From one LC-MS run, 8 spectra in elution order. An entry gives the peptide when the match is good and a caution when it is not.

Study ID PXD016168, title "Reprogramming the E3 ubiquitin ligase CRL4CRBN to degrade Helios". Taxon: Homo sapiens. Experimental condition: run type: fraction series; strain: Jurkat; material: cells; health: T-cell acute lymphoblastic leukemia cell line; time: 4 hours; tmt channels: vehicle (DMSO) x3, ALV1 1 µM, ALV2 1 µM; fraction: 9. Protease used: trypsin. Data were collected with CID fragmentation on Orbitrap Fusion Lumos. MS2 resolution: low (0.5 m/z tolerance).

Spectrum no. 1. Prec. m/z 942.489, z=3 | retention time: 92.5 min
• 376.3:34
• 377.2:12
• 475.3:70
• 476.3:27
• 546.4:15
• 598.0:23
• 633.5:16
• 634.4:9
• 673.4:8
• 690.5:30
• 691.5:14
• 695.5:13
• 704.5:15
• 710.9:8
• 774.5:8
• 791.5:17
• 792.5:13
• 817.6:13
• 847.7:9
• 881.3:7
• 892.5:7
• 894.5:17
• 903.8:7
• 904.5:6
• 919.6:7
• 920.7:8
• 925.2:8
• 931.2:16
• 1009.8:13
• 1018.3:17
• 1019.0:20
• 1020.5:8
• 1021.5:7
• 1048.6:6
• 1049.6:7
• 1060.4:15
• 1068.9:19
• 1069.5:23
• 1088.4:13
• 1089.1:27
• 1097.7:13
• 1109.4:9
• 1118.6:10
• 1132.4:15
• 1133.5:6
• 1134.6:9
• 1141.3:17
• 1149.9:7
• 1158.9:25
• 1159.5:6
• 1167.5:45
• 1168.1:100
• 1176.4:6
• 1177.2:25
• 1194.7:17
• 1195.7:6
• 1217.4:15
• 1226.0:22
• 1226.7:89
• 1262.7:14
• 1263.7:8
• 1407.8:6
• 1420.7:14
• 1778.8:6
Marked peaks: y(1) at 376.3; y(1) M+1 at 377.2; y(2) at 475.3; y(2) M+1 at 476.3; y(3) at 546.4; y(4) at 633.5; y(4) M+1 at 634.4; y(5) at 690.5; y(5) M+1 at 691.5; y(6) at 791.5; b(9) at 892.5; y(16)-H2O++ at 894.5; y(16)++ at 903.8; y(8) at 919.6; y(18)++ or b(20)++ at 1018.3; b(10) at 1020.5; y(9) at 1048.6; b(21)++ at 1068.9; y(21)++ at 1167.5; b(25)++ at 1226.0
Top hit: NGFSSVQATQLQTTQSVEGATGSAVK(tmt) - highly likely

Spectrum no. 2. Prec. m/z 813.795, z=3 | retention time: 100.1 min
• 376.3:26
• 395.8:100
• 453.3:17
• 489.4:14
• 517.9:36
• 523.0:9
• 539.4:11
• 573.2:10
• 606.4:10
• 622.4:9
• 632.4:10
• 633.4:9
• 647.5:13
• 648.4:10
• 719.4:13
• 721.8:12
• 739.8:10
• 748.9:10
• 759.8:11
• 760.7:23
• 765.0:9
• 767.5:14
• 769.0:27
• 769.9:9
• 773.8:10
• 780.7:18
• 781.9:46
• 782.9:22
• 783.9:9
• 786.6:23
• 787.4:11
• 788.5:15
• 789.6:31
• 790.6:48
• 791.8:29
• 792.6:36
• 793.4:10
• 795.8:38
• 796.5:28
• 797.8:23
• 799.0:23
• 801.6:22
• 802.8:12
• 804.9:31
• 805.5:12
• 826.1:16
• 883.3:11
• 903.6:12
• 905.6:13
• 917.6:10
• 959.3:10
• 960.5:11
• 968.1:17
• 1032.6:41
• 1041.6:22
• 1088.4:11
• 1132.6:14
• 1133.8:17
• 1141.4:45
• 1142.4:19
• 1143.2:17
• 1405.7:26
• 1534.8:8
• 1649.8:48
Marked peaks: y(1) at 376.3; y(3)++ or b(5)++ at 395.8; y(4)++ at 453.3; y(5)++ at 517.9; b(3) at 606.4; b(4) at 719.4; y(10)++ at 769.0; y(3) at 790.6; b(6) at 903.6; y(4) at 905.6; y(13)++ at 917.6; b(7) at 960.5; y(14)++ at 968.1; b(15)++ at 1032.6; y(15)++ at 1041.6; y(6)-NH3 at 1132.6; b(11) at 1405.7; b(12) at 1534.8; b(13) or y(11) at 1649.8
Top hit: (tmt)-QFTLALGTTQDEN(deam)GK(tmt)K(tmt) - almost certain

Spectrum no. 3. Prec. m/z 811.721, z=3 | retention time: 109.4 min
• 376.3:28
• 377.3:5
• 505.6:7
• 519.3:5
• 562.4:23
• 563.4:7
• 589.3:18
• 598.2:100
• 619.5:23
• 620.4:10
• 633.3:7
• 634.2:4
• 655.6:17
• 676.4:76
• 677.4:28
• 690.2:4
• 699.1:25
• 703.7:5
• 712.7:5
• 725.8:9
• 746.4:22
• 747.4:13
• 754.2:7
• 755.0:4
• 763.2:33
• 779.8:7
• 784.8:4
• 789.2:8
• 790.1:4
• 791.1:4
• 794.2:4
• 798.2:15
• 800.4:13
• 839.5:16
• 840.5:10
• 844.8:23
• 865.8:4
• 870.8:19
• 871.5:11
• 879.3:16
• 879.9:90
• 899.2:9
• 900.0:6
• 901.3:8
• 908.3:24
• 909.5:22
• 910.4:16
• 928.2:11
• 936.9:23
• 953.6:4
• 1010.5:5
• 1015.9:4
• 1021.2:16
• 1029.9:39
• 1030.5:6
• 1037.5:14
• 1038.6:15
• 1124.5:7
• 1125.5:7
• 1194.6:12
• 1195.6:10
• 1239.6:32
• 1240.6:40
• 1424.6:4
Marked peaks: y(1) at 376.3; y(1) M+1 at 377.3; b(8)++ at 519.3; y(2) at 562.4; y(2) M+1 at 563.4; y(9)-NH3++ or y(9)-H2O++ at 589.3; y(9)++ at 598.2; y(3) at 619.5; b(5) at 633.3; b(5) M+1 at 634.2; y(10)++ at 655.6; y(4) at 676.4; y(4) M+1 at 677.4; y(11)++ at 699.1; b(6) at 746.4; b(6) M+1 at 747.4; y(12)++ at 763.2; b(14)++ at 798.2; y(5) at 839.5; y(5) M+1 at 840.5; y(13)++ at 844.8; b(15)++ at 879.3; y(14)++ at 901.3; b(16)++ at 908.3; b(17)++ at 936.9; y(6) at 953.6; y(7) at 1010.5; b(18)++ at 1029.9; b(8) at 1037.5; y(16)++ at 1038.6; b(9) at 1124.5; y(9) at 1194.6; y(9) M+1 at 1195.6; b(10) at 1239.6
Top hit: HYGFQLYQSDPSGNYGGWK(tmt) - almost certain

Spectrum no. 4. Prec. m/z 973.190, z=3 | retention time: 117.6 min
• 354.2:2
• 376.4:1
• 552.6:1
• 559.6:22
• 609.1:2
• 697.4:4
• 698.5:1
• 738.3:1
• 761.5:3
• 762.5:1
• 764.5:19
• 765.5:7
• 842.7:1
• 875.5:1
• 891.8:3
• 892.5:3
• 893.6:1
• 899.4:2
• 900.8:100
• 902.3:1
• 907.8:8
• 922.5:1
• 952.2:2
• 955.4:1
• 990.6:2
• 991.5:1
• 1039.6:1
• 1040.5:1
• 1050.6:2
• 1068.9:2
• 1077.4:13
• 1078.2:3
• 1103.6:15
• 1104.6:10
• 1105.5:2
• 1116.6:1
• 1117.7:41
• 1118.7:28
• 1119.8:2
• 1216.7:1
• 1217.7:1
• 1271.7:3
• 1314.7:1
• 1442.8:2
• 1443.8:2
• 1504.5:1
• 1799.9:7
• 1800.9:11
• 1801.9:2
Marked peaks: y(7)++ at 559.6; y(8)++ at 609.1; b(5) at 761.5; b(5) M+1 at 762.5; y(4) at 764.5; y(4) M+1 at 765.5; b(15)-H2O++ at 891.8; b(15)++ at 900.8; y(14)++ at 907.8; b(7) at 990.6; b(7) M+1 at 991.5; b(18)++ at 1077.4; b(8) at 1103.6; b(8) M+1 at 1104.6; y(7) at 1117.7; y(7) M+1 at 1118.7; y(8) at 1216.7; y(8) M+1 at 1217.7; b(11) at 1442.8; b(11) M+1 at 1443.8; b(15) at 1799.9
Top hit: (tmt)-SM(ox)PTVTQIPLEGSNVPQQPQYK(tmt) via the M+1 peak - less likely or (tmt)-SM(ox)PTVTQIPLEGSN(deam)VPQQPQYK(tmt) - less likely or (tmt)-SM(ox)PTVTQ(deam)IPLEGSNVPQQPQYK(tmt) - less likely
The extra dalton could be deamidation or an isotope peak.

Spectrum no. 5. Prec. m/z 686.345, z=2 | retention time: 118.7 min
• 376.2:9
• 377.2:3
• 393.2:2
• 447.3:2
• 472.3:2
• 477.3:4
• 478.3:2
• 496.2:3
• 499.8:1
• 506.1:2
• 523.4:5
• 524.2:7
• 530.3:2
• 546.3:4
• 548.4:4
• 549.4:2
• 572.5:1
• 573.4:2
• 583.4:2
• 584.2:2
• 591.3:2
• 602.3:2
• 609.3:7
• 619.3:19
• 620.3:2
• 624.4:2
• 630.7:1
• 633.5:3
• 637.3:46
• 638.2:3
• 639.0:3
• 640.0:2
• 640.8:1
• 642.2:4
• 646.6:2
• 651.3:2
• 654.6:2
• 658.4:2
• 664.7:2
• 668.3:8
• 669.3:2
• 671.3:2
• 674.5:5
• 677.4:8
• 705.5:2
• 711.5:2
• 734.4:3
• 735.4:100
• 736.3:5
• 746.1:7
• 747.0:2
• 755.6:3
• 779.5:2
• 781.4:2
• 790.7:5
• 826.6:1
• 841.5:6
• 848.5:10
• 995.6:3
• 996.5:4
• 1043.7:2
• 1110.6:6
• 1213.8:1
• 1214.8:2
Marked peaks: y(1) at 376.2; b(3) at 377.2; a(4) at 496.2; y(2) at 523.4; b(4) at 524.2; a(5) at 609.3; b(5)-H2O at 619.3; b(5)-H2O M+1 at 620.3; b(5) at 637.3; b(5) M+1 at 638.2; parent-H2O++ at 677.4; b(6) at 734.4; y(4) at 735.4; y(4) M+1 at 736.3; y(5) at 848.5; y(6) at 995.6; b(8) at 996.5; y(7) at 1110.6
Top hit: TC(cam)DFLPDFK(tmt) - almost certain

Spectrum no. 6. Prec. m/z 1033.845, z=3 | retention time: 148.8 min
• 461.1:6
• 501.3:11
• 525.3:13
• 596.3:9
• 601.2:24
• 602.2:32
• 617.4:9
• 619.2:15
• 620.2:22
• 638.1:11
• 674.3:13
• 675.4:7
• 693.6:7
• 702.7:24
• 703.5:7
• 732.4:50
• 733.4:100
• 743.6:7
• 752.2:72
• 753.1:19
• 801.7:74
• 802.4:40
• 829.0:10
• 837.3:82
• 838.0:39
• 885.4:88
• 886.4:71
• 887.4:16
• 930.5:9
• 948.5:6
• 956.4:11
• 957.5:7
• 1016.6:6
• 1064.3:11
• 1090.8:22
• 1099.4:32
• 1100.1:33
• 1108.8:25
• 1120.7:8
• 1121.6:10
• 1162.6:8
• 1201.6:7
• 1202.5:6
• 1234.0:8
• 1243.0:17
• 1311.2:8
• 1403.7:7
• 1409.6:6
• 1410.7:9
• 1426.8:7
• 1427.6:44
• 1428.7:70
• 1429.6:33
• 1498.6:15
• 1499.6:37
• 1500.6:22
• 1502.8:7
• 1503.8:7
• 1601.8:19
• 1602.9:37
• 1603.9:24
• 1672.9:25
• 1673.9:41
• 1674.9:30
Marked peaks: b(3) at 501.3; y(6) at 617.4; b(12)++ at 638.1; y(7) at 674.3; y(7) M+1 at 675.4; b(13)++ at 702.7; b(16)++ at 837.3; y(10) at 885.4; b(8) at 930.5; y(11) at 956.4; y(11) M+1 at 957.5; b(22)-H2O++ at 1099.4; y(14) at 1201.6; y(14) M+1 at 1202.5; b(13) at 1403.7; y(16)-H2O at 1409.6; y(16) at 1427.6; y(17) at 1498.6; b(14) at 1502.8; b(14) M+1 at 1503.8; b(15) at 1601.8; b(16) at 1672.9
Top hit: (tmt)-LASPSGSTSSGLEVVAPEGTSAPGGGPGTLDD - highly likely

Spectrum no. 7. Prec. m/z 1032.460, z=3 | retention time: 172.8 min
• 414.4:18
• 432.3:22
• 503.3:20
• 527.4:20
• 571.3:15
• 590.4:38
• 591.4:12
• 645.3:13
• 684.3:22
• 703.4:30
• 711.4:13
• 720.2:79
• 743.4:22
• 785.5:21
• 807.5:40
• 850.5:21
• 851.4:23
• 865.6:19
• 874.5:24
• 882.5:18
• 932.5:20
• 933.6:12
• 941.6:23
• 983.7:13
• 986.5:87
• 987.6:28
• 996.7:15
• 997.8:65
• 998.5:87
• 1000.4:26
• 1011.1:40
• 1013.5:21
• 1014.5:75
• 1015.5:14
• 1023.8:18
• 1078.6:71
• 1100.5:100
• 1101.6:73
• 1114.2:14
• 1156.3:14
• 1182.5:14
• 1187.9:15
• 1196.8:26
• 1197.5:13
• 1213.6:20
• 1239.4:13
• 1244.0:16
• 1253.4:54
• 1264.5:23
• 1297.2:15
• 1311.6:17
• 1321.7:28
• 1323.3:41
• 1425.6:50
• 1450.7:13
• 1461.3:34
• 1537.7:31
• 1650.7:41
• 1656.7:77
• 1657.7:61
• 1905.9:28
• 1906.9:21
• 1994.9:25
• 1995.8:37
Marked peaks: y(3)-H2O at 414.4; y(3) at 432.3; y(4) at 503.3; y(5) at 590.4; y(5) M+1 at 591.4; y(6) at 703.4; y(12)++ at 720.2; y(7) at 850.5; b(14)-H2O++ at 932.5; b(14)++ at 941.6; b(15)++ at 997.8; y(8) at 1013.5; y(9) at 1100.5; y(9) M+1 at 1101.6; b(17)-H2O++ at 1114.2; b(8) at 1182.5; b(18)++ at 1196.8; y(10) at 1213.6; b(19)-H2O++ at 1244.0; b(19)++ at 1253.4; b(9) at 1311.6; b(21)-H2O++ at 1323.3; b(12) at 1656.7; b(12) M+1 at 1657.7; b(15) at 1994.9; b(15) M+1 at 1995.8
Top hit: (tmt)-TQTDFNDMEDDDPQISYM(ox)ISAWAR via the M+1 peak - more likely than not or (tmt)-TQTDFNDMEDDDPQ(deam)ISYM(ox)ISAWAR - less likely
The extra dalton could be deamidation or an isotope peak.

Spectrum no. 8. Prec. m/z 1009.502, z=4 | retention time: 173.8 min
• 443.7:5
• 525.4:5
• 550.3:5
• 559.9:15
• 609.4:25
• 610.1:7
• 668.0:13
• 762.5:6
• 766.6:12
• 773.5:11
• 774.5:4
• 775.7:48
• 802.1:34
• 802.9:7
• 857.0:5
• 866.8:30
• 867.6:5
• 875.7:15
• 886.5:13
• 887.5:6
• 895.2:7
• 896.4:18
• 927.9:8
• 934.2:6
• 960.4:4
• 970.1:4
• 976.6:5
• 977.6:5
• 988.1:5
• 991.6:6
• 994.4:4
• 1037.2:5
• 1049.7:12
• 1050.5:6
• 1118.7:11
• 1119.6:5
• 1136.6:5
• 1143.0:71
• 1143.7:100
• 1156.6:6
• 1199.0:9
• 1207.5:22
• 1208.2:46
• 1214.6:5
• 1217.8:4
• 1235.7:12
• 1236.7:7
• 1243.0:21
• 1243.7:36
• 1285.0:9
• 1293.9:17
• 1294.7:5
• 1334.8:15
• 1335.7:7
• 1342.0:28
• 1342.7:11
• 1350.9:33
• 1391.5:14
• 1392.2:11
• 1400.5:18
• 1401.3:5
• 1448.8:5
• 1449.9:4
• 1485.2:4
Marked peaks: y(3) at 550.3; b(11)++ at 668.0; b(6) at 773.5; b(6) M+1 at 774.5; b(13)++ at 775.7; b(15)++ at 875.7; b(7) at 886.5; b(7) M+1 at 887.5; y(17)++ at 1037.2; b(8) at 1049.7; b(8) M+1 at 1050.5; b(9)-H2O at 1118.7; b(9) at 1136.6; y(19)++ at 1143.0; y(20)++ at 1207.5; b(10)-H2O at 1217.8; b(10) at 1235.7; b(10) M+1 at 1236.7; y(21)++ at 1243.0; y(22)++ at 1293.9; b(11) at 1334.8; b(11) M+1 at 1335.7; y(23)-H2O++ at 1342.0; y(23)++ at 1350.9; y(24)-H2O++ at 1391.5; y(24)++ at 1400.5; b(12) at 1448.8; b(26)++ at 1485.2
Top hit: (tmt)-NGDGSLLYSVVNTAEPDADEEETHPVDLSSLSSK(tmt) via the M+1 peak - highly likely